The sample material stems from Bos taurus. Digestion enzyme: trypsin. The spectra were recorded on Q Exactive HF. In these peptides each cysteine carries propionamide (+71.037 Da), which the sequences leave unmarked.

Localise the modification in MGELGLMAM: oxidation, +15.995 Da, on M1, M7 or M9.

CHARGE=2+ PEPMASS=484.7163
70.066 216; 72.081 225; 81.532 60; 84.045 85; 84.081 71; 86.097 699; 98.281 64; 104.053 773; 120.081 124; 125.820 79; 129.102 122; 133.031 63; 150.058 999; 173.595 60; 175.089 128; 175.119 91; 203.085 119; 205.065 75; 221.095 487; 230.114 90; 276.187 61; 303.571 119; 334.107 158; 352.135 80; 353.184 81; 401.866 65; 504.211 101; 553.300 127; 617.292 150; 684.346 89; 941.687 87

The modified site is M1, giving M(ox)GELGLMAM. Agreement with b3+ at 334.107, b5+ at 504.211 and b6+ at 617.292 is found for M1 but not for M7. y1+ at 150.058, y2+ at 221.095 and b3+ at 334.107: consistent with M1, not with M9.

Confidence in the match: 0.99
Interpreted peaks: immonium E-H2O 84.045 | immonium L/I 86.097 | immonium M 104.053 | y1+ 150.058 | y2-H2O+ 203.085 | b2+ 205.065 | y2+ 221.095 | b3+ 334.107 | y3+ 352.135 | b5+ 504.211 | b6-CH4SO+ 553.300 | b6+ 617.292